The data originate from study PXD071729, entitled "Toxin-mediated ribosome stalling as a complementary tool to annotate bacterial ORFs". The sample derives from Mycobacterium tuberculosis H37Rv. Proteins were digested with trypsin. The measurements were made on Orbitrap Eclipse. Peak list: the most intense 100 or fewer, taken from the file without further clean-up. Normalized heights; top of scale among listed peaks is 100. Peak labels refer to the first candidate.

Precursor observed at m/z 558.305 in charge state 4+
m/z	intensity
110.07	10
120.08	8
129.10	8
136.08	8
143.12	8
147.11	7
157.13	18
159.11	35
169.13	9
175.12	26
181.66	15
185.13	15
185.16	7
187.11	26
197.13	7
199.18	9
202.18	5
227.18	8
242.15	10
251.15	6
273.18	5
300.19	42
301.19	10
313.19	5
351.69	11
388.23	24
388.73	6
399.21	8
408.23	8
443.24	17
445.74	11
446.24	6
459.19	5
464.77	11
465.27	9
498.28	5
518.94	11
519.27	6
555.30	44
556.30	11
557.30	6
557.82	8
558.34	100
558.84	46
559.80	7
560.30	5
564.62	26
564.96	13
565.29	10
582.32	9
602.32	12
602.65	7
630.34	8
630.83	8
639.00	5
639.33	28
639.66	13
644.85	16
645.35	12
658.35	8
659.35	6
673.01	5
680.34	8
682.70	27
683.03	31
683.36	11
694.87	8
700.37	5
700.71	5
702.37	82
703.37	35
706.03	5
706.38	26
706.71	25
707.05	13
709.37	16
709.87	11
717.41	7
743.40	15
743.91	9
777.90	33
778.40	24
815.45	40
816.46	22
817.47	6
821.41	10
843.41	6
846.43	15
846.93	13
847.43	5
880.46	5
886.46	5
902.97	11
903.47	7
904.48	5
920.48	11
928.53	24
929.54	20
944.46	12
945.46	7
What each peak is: 175.12: y1 +R, 273.18: y4 2+ +TLR, 388.23: y6 2+ +TE, 445.74: y7 2+ +D, 644.85: y11 2+, 709.37: y12 2+ +E, 777.90: y13 2+ +H, 518.94: y13 3+, 846.43: y14 2+ +H, 564.62: y14 3+, 902.97: y15 2+ +L, 602.32: y15 3+, 682.70: y17 3+ +LQ, 706.38: y18 3+ +A, 185.13: b2 +LA, 700.37: y12-H2O 2+, 157.13: a2, 313.19: ALQ internal, 110.07: H immonium, 388.73: y6 2+ M+1, 446.24: y7 2+ M+1, 519.27: y13 3+ M+1, 564.96: y14 3+ M+1, 565.29: y14 3+ M+2, 602.65: y15 3+ M+1, 645.35: y11 2+ M+1, 683.03: y17 3+ M+1, 683.36: y17 3+ M+2, 706.71: y18 3+ M+1, 707.05: y18 3+ M+2, 709.87: y12 2+ M+1, 778.40: y13 2+ M+1, 846.93: y14 2+ M+1, 847.43: y14 2+ M+2, 903.47: y15 2+ M+1
Best candidate: LALQLHHEGLIDDTETLRR, probability 99%
Modifications: none; Formula: C96H160N30O31; Monoisotopic mass: 2229.1866 Da; Measured neutral mass: 2229.191 Da
Probable second peptide in the scan: SVLLFGVSHR (2+), giving 187.11: b2, 300.19: b3, 399.21: y3, 498.28: y4, 555.30: y5, 702.37: y6, 815.45: y7, 928.53: y8